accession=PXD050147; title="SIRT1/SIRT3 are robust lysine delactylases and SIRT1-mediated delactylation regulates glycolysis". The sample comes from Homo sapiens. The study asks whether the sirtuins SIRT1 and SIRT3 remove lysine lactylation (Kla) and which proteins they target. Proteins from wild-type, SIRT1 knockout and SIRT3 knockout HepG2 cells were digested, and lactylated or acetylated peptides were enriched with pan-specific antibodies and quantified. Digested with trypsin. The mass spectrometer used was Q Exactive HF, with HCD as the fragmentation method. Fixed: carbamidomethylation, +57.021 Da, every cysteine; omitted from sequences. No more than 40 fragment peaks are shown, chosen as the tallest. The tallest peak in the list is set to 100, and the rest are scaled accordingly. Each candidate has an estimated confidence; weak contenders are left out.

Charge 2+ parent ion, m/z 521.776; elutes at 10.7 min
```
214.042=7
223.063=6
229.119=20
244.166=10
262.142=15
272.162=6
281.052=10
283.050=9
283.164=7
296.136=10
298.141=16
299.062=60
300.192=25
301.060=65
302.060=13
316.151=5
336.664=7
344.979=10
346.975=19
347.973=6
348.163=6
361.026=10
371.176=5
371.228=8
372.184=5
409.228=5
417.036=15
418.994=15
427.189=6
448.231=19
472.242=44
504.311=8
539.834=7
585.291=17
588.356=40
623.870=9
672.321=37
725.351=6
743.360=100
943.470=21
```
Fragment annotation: y3 +WSR at 448.231; y4 +H at 585.291; y5 +S at 672.321; y5++ at 336.664; y6 +A at 743.360; y6++ at 372.184; y7 +K[+72.0211] at 943.470; y7++ at 472.242; b2 +VK[+72.0211] at 300.192; b3 +A at 371.228; y6-H2O at 725.351; b2-NH3 at 283.164; internal K[+72.0211]A-CO at 244.166; internal K[+72.0211]A at 272.162; internal ASH at 296.136
Best candidate: VK[+72.0211]ASHWSR
ID confidence: high, 90%
Alternatives: nothing close
Modified residues: lactylation on K2; Elemental formula: C46H71N15O13; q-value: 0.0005; Observed mass: 1041.537 Da